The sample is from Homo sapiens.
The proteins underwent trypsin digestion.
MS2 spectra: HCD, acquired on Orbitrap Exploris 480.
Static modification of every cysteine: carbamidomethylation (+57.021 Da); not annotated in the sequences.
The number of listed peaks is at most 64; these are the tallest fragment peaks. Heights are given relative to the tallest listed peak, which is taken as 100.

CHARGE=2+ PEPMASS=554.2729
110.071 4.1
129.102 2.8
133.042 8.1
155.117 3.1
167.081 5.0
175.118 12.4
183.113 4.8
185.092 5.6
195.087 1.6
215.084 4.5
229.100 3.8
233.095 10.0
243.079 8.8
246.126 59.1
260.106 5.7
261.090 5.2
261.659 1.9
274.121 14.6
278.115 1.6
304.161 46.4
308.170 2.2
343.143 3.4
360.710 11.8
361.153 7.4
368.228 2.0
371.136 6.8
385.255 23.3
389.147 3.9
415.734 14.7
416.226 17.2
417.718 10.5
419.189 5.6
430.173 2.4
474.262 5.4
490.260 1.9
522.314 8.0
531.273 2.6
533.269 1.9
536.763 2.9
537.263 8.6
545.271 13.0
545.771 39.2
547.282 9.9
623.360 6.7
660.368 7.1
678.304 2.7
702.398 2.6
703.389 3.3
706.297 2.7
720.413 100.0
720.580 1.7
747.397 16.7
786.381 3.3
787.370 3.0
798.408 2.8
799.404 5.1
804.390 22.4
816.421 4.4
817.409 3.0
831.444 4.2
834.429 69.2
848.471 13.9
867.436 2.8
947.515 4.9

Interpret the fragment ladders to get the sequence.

The precursor, m/z 554.2729 with charge state 2+, has neutral mass 1106.531 Da.

For the y series, read from the C-terminus and start from water plus a proton (19.018):
y1 175.118: +156.100 = R
y2 304.161: +129.043 = E
y3 419.189: +115.028 = D
y4 547.282: +128.093 = K
y5 660.368: +113.086 = L/I
y6 747.397: +87.029 = S
y7 834.429: +87.032 = S
y8 947.515: +113.086 = L/I
Whole peptide (MH+) minus the last y ion: 160.02 = C(+57.02)

b series (read from the N-terminus; start 1.007, a proton):
b2 274.121: +273.114 = a gap that fits C(+57.02) + L/I, or S + W (order open)
b3 361.153: +87.032 = S
b? 804.390: +443.237 = a stretch of undetermined residues
Last b -> MH+ - H2O (whole peptide): 285.14 = a gap that fits E + R, or V + W (order open)

The match is CLSSLKDER (calculated mass 1106.539 Da). Telling L from I takes more than these masses.

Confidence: 99%
Interpreted peaks: 834.429 y_7, 246.126 a_2, 304.161 y_2, 804.390 b_7, 747.397 y_6, 274.121 b_2, 545.271 p-H2O(2+), 175.118 y_1, 417.718 y_7(2+), 547.282 y_4, 133.042 a_1, 361.153 b_3, 660.368 y_5, 419.189 y_3, 474.262 y_8(2+), 947.515 y_8, 816.421 y_7-H2O, 343.143 b_3-H2O, 786.381 b_7-H2O, 817.409 y_7-NH3, 787.370 b_7-NH3, 430.173 b_4-H2O